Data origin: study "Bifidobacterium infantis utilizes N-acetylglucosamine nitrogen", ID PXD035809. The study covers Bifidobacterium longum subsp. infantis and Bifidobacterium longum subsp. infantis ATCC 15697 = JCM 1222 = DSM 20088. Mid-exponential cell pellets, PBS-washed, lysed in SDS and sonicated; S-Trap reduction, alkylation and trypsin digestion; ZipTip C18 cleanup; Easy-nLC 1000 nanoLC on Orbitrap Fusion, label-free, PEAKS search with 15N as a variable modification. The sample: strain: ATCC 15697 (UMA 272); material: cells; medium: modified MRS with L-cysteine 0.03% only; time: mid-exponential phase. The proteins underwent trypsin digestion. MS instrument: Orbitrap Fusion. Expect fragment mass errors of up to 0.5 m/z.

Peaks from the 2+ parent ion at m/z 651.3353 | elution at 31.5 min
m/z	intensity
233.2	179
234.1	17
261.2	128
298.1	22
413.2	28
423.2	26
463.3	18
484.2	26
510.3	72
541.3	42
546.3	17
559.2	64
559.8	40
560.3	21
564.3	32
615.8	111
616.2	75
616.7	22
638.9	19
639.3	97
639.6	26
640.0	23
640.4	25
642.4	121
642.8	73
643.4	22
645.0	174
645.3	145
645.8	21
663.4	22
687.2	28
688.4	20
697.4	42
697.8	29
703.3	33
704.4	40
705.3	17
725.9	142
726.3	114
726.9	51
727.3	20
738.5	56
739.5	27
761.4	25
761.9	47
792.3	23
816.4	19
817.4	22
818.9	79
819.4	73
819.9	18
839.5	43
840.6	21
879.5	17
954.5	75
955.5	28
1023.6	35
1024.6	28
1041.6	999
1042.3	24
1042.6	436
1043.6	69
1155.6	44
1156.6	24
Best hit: FISDTVESYIK (prob. 99%)
Monoisotopic mass: 1300.6551 Da
Mass error: +0.7 ppm
Bond coverage: 8 of 10
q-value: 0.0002
Protein: Protein translocase subunit SecA (secA, B7GQH1)
Position in protein: 675-685
Organism: Bifidobacterium longum
Identified fragments: [(233.2, "a2"), (261.2, "b2"), (423.2, "y3"), (463.3, "b4"), (510.3, "y4"), (546.3, "b5-18"), (564.3, "b5"), (639.3, "y5"), (642.4, "precursor-18^2+"), (645.3, "b6-18"), (663.4, "b6"), (738.5, "y6"), (739.5, "y6 isotope"), (792.3, "b7"), (839.5, "y7"), (840.6, "y7 isotope"), (879.5, "b8"), (954.5, "y8"), (955.5, "y8 isotope"), (1023.6, "y9-18"), (1041.6, "y9"), (1155.6, "b10"), (1156.6, "b10 isotope")]